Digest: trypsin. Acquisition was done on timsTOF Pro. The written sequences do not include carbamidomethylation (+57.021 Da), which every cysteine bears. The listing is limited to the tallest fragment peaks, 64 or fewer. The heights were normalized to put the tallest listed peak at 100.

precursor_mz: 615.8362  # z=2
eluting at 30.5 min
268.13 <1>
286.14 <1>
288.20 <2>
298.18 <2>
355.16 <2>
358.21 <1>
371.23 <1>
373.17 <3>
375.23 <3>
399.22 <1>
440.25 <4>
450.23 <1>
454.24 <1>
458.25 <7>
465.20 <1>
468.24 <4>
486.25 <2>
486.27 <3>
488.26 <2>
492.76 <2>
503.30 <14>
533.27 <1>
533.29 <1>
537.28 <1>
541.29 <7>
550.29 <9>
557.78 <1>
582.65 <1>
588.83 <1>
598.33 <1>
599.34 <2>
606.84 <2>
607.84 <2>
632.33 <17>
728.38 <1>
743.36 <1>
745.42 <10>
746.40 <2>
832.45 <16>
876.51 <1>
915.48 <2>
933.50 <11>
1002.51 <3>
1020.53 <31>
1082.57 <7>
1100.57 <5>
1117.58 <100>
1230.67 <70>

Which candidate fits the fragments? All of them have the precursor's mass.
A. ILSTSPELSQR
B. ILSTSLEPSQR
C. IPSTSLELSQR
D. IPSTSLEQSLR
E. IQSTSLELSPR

D, IPSTSLEQSLR. Matching the b and y ions to the spectrum gives 5 for A, 1 for B, 12 for C, 14 for D and 1 for E.

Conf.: very strong, 99%
Marked peaks:
mz,ion
288.20,y2
375.23,y3
503.30,y4
632.33,y5
745.42,y6
832.45,y7
933.50,y8
1020.53,y9
1117.58,y10
298.18,b3
399.22,b4
486.25,b5
599.34,b6
728.38,b7
358.21,y3-NH3
486.27,y4-NH3
915.48,y8-H2O
458.25,y8-H2O²⁺
1002.51,y9-H2O
1100.57,y10-NH3
550.29,y10-H2O²⁺
468.24,b5-H2O
371.23,a4
606.84,p-H2O²⁺
1230.67,p
373.17,PSTS internal